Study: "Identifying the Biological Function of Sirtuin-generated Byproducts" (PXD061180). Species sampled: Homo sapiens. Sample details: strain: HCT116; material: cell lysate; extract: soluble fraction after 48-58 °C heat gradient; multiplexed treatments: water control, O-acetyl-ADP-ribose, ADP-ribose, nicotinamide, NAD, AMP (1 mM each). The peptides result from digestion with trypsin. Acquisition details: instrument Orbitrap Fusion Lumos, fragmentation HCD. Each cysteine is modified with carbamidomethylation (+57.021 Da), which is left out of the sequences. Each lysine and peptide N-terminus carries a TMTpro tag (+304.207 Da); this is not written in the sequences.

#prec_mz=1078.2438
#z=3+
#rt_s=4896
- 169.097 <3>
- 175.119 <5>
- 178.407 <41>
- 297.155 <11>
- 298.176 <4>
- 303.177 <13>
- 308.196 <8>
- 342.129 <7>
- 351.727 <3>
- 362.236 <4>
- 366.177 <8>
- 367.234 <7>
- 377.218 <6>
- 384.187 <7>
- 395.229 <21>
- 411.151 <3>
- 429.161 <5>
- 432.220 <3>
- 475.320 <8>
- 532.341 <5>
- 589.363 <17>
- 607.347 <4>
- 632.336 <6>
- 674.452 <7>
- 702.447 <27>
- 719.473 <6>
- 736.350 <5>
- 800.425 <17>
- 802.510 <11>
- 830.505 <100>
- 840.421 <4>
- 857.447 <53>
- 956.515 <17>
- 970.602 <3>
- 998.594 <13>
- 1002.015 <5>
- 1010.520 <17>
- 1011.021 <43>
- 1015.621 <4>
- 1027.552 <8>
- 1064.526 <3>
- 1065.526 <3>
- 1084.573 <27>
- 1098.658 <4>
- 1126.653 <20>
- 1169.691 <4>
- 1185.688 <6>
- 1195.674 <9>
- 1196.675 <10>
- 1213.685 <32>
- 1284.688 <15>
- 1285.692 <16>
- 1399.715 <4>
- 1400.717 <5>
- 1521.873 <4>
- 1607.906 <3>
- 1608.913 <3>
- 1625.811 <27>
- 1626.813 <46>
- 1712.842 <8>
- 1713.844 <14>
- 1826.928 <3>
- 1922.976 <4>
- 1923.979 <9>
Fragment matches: b6 (830.505) | y8 (857.447) | y16 13C (1626.813) | b10 (1213.685) | y11 (1084.573) | b5 (702.447) | y16 (1625.811) | internal SPPL (395.229) | b9 (1126.653) | y20(2+) (1010.520) | y7 (800.425) | y9 (956.515) | b4 (589.363) | y13 13C (1285.692) | y13 (1284.688) | y17 13C (1713.844) | y2 (303.177) | b8 (998.594) | a6 (802.510) | internal QPA (297.155) | b10-H2O 13C (1196.675) | y19 13C (1923.979) | b10-H2O (1195.674) | b2 (475.320) | internal PPL (308.196) | y17 (1712.842) | y10 (1027.552) | internal PED (342.129) | internal PAQS (384.187) | a5 (674.452) | a10 (1185.688) | y5 (632.336) | y20-NH3(2+) (1002.015) | internal SPED (429.161) | y14 13C (1400.717) | b3 (532.341) | y1 (175.119) | y14 (1399.715) | y8-NH3 (840.421) | a9 (1098.658) | y19 (1922.976) | b1 (362.236) | internal PLS (298.176) | b14 13C (1608.913) | y3 (432.220) | internal PA (169.097) | b14 (1607.906) | a8 (970.602)
Best candidate: GLGGLQPAQSPPLSPEDSLGAVGPASLEQR
Match confidence: 0.99
PTMs: only the fixed ones | Elemental formula: C134[13C]7H231N37[15N]2O47 | Monoisotopic mass: 3231.7060 Da | Share of listed intensity explained: 82% | Cleavages seen: 23 of 29 | Protein: Reduced folate transporter (SLC19A1, P41440) | Species: Homo sapiens | Order not fixed by the main ion series: P7-A8, P12-L13, P15-E16, S18-L19, P24-A25, S26-L27